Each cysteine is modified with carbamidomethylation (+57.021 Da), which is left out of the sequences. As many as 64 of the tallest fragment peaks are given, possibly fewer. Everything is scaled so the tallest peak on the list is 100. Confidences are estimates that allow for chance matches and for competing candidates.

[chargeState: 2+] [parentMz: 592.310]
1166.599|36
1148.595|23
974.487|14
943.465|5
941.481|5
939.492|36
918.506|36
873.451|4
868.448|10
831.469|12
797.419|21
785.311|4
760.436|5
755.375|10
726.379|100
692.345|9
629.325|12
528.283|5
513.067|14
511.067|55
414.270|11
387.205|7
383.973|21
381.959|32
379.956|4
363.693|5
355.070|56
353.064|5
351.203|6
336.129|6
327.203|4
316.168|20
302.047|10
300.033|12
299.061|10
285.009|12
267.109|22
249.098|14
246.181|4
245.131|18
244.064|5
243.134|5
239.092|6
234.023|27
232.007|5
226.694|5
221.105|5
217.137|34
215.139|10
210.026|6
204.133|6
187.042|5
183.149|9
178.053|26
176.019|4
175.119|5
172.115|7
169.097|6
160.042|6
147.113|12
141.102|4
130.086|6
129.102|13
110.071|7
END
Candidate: MLAAAPPQEQK
Chance of being right: 0.99
Modified residues: none | Intensity explained: 32% | Bond coverage: 6 of 10 | Neutral mass: 1182.605 Da | Cleavage: one end was not made by the enzyme | Stretches of unproven order: M1-L2, P7-Q10
Interpreted peaks: {"y1-H2O+": 129.102, "y1-NH3+": 130.086, "y1+": 147.113, "a2+": 217.137, "b2+": 245.131, "b3+": 316.168, "internal LAAA": 327.203, "y6++": 363.693, "b4+": 387.205, "y5+": 629.325, "y6+": 726.379, "y7+": 797.419, "y8+": 868.448, "y9+": 939.492}

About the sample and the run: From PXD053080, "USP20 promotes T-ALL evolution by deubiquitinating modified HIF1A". This sample is of Homo sapiens origin. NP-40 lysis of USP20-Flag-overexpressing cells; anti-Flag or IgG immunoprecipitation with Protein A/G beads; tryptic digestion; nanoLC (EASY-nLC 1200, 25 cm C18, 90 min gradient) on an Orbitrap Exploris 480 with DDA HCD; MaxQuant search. Sample details: material: cell lysate immunoprecipitate; genotype: USP20-Flag overexpression; treatment: anti-Flag (USP20-Flag) pull-down. The digestion used trypsin. The peptides were measured on Orbitrap Exploris 480. Fragment peaks have been charge-reduced to 1+ wherever their charge could be determined.